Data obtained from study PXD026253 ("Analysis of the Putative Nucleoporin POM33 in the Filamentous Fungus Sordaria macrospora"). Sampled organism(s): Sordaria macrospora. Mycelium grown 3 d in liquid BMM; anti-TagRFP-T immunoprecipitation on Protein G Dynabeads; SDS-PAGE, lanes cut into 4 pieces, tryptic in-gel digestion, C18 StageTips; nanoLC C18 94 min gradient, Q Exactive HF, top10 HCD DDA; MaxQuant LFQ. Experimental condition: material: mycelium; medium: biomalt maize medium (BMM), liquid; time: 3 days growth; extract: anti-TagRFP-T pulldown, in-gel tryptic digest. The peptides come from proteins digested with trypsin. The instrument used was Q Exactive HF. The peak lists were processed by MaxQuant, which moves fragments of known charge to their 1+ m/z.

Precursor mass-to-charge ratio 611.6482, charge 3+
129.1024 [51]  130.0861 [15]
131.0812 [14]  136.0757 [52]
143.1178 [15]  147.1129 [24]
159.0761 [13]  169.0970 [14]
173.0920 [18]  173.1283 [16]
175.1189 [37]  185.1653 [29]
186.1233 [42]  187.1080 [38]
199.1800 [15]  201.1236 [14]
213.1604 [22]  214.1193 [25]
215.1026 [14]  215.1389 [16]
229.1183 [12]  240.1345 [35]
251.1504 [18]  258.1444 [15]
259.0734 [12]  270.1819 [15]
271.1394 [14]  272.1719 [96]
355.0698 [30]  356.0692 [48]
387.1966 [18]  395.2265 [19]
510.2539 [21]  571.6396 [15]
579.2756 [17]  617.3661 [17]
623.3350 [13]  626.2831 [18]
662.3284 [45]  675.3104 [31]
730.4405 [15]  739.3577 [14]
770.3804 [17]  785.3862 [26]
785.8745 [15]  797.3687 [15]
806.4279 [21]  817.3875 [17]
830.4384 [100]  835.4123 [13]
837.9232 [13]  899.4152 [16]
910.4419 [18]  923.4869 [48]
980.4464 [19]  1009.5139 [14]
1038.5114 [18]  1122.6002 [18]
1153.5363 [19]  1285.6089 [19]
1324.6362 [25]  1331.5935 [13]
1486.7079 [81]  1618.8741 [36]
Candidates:
#1 GTVLLHNAQEM[+15.9949]LDFTK	99%
Modified residues: oxidation on M11
Formula: C80H129N21O26S
Theoretical neutral mass: 1831.9138 Da
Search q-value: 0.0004
Protein match: T-complex protein 1 subunit theta (SMACR_01988, A0A8S8ZQT0)
Location: 255-270
Organism: Sordaria macrospora
Stretches of unproven order: G1-T2, H6-Q9, F14-T15
Labelled peaks:
147.1129  y1
395.2265  y3
510.2539  y4
623.3350  y5
770.3804  y6
899.4152  y7
675.3104  y11^2+
837.9232  y14^2+
159.0761  b2
258.1444  b3
662.3284  b12^2+
129.1024  y1-H2O
130.0861  y1-NH3
835.4123  y7-CH4SO
1285.6089  y11-CH4SO
1331.5935  y11-H2O
240.1345  b3-H2O
131.0812  a2